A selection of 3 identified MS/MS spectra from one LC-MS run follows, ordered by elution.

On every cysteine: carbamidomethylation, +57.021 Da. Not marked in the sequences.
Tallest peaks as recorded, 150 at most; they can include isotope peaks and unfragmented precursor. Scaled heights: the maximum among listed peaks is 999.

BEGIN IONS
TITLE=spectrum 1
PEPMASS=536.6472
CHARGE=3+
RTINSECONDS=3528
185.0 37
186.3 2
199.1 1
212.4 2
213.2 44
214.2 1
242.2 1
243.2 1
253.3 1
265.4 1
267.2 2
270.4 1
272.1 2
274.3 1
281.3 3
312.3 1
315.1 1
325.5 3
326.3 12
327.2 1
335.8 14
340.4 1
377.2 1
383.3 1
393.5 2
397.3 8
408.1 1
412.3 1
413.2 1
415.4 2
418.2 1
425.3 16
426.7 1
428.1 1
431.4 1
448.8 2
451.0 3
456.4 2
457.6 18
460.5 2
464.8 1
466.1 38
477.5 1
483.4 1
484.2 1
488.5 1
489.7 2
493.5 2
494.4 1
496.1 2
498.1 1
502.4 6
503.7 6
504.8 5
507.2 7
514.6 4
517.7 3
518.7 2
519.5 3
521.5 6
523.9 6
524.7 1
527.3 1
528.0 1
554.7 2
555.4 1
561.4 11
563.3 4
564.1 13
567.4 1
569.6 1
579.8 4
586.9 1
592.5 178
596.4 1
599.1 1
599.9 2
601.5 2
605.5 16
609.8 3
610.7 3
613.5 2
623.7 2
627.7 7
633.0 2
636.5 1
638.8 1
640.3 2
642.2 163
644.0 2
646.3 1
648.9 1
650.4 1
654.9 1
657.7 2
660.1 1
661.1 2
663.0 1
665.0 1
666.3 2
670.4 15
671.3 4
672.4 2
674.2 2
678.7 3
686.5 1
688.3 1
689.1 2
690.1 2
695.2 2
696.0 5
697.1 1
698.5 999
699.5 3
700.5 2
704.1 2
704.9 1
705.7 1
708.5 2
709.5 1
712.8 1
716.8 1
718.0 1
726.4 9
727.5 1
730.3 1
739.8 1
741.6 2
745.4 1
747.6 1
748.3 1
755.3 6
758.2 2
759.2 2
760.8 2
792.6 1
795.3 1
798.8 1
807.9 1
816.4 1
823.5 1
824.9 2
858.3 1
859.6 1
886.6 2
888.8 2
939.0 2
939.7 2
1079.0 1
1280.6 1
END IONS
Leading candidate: VILVGNVGADPEIRR
Confidence: 90%
Modifications: none
Stretches of unproven order: V1-I2, G5-R15
Fragment matches:
592.5 → y11^2
642.2 → y12^2
698.5 → y13^2
466.1 → y13^3
213.2 → b2
185.0 → a2

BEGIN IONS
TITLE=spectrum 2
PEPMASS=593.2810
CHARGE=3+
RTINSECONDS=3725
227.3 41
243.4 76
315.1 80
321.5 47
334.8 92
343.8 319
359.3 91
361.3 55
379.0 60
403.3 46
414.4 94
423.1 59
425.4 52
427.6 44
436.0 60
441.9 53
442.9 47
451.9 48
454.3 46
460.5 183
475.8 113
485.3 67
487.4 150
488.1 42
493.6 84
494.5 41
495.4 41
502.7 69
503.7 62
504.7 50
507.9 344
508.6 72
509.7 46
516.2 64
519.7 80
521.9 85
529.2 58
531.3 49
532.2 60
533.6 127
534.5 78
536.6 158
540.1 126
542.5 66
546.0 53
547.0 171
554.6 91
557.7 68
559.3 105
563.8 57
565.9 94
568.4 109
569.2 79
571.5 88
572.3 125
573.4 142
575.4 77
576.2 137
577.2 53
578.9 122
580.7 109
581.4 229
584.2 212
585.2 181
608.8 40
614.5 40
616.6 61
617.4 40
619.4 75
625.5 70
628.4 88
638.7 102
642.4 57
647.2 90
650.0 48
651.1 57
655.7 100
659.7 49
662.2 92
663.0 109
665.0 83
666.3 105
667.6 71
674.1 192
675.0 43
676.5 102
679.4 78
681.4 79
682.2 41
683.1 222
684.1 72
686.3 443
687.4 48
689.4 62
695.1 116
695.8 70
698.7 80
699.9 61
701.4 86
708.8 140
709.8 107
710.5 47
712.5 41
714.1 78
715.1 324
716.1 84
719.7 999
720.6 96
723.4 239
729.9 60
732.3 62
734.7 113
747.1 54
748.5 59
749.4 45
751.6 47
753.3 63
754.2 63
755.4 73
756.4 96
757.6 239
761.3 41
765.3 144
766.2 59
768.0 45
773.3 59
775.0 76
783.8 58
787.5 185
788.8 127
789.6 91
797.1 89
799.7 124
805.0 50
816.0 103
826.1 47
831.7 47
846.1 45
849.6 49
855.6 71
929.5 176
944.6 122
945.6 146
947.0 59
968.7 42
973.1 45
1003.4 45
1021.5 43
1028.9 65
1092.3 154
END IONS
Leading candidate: DGAAVDIDGDYPETLAR
Confidence: 99%
Modifications: none
Organism: Rhizobium leguminosarum
Stretches of unproven order: D1-V5, D6-I7, G9-D10, P12-E13, L15-R17
Fragment matches:
359.3 → y3
460.5 → y4
686.3 → y6
343.8 → y6^2
849.6 → y7
1021.5 → y9
683.1 → y12^2
414.4 → b5
642.4 → b7
929.5 → b10
547.0 → b11^2
687.4 → y6 iso1

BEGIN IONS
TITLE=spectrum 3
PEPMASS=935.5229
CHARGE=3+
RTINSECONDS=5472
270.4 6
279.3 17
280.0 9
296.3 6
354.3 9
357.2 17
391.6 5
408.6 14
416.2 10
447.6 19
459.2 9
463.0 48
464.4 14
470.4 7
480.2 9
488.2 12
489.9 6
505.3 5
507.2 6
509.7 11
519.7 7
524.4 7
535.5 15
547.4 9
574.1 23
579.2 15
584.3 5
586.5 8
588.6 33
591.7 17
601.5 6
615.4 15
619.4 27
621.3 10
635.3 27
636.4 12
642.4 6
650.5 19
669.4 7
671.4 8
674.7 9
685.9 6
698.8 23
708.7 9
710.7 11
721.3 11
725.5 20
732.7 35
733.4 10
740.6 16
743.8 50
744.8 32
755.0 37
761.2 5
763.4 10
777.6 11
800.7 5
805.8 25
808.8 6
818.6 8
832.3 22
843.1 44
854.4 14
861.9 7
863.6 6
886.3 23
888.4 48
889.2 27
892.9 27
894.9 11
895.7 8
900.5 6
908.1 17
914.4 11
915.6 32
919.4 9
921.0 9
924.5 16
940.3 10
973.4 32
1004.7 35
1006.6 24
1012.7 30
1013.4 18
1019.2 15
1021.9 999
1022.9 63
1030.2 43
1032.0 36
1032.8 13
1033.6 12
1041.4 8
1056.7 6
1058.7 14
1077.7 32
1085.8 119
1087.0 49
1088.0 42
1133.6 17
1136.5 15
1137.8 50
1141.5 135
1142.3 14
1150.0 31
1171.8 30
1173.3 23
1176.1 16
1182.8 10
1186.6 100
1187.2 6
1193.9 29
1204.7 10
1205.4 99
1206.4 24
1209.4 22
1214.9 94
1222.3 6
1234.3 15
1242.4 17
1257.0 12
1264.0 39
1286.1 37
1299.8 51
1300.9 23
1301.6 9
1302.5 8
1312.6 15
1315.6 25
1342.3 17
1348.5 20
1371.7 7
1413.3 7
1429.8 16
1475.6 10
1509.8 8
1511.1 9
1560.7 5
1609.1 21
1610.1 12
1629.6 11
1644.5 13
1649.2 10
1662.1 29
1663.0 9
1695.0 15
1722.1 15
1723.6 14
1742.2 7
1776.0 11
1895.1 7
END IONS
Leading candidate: MFVEQKPAVLPLFERFEPIVLSSK
Confidence: 99%
Modifications: none
Stretches of unproven order: M1-F2, V3-E4, P7-L10, P11-E14, R15-V20, L21-S22, S23-K24
Fragment matches:
588.6 → y10^2
1662.1 → y14
1021.9 → y18^2
1085.8 → y19^2
1150.0 → y20^2
1264.0 → y22^2
635.3 → b5
1186.6 → b20^2
1286.1 → b22^2
1141.5 → y20-NH3^2
1205.4 → y21-H2O^2
636.4 → b5 iso1
1663.0 → y14 iso1

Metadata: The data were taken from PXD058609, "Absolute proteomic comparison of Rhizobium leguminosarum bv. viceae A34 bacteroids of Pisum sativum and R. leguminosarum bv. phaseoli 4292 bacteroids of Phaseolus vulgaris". Bacteroid proteomes of near isogenic Rhizobium leguminosarum strains were compared between pea nodules (bv. viciae A34) and common bean nodules (bv. phaseoli 4292). Absolute protein abundance was measured with a Hi3 spike-in standard, using three biological replicates each run three times. Bacteroids purified from nodules, proteins acetone-precipitated, reduced, alkylated, digested with trypsin/Lys-C, spiked with Hi3 Phos B standard; nanoACQUITY UPLC 100 min gradient, LTQ-Orbitrap. Recorded for this sample: material: root nodule bacteroids. Digestion of the proteins employed trypsin. Measured on LTQ Orbitrap (CID). Fragments were measured at unit resolution, so match them within 0.5 m/z.